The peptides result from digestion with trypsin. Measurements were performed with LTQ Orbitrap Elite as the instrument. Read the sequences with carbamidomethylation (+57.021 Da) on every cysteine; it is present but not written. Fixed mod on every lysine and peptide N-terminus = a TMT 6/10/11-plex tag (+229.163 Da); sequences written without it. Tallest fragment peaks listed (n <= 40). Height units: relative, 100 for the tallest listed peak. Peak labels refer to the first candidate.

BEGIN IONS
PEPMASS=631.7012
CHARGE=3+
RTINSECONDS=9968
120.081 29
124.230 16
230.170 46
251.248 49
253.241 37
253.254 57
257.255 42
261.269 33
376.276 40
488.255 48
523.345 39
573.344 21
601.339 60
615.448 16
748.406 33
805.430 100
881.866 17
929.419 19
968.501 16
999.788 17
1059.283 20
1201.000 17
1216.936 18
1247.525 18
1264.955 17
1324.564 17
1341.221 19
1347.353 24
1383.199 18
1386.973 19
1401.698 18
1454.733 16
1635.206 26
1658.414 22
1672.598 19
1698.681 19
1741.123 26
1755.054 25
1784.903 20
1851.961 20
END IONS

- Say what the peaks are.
  376.276 -> y1 +K | 523.345 -> y2 +F | 573.344 -> y8 2+ | 488.255 -> b2 +EE | 601.339 -> b3 +I | 748.406 -> b4 +F | 805.430 -> b5 +G | 120.081 -> immonium F | 230.170 -> whole tag

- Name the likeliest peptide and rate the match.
  1. EEIFGPVQQIFK: confident, 99%

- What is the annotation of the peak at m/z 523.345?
  Ion y2 is the peak at m/z 523.345: the last 2 residues (FK), charge 1+.

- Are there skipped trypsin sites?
  No site was missed.